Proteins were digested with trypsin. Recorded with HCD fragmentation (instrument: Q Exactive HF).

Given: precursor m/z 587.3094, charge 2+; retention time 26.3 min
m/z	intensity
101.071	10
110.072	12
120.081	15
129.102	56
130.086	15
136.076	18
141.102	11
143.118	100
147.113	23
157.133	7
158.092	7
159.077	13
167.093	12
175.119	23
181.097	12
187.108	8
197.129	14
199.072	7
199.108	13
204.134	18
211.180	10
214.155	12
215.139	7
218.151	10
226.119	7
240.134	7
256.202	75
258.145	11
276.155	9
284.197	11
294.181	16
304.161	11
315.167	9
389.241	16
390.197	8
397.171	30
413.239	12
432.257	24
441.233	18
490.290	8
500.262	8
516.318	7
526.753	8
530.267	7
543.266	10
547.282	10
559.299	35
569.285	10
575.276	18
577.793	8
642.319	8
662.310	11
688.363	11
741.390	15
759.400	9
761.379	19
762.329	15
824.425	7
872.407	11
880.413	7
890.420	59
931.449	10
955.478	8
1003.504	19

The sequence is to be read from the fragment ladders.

In neutral form, the 2+ precursor at m/z 587.3094 has a mass of 1172.604 Da.

y series | from C-terminus | start H2O + H+ (19.018):
y1 147.113: +128.095 = K
y3 432.257: +285.144 = a gap consistent with E + R, or V + W
y4 547.282: +115.025 = D
y5 662.310: +115.028 = D
y6 761.379: +99.069 = V
y7 890.420: +129.041 = E
y8 1003.504: +113.084 = L/I
Subtracting the last y ion from MH+: 170.11 = L/I with the terminal +57.02

The b ladder begins at 1.007 (a proton) and is read from the N-terminus:
b ion 284.197: +283.190 = unidentified residues
b ion 413.239: +129.042 = E

Reading, N- to C-terminus: [Carbamidomethyl]-LLEVDD[gap 285.144]K (unresolved stretches are given as masses). Mass does not tell L from I, so L stands for either.

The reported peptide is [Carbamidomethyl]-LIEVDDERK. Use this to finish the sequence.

The gap of 285.144 is ER, calculated 285.144.
Peptide mass: 1172.604 Da (calculated).

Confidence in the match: 85%
What each peak is: a1 (143.118), a2 (256.202), y7 (890.420), y1-H2O (129.102), y3 (432.257), y1 (147.113), y6 (761.379), y8 (1003.504), y1-NH3 (130.086), b3 (413.239), y5 (662.310), b2 (284.197), y7-H2O (872.407), y4 (547.282)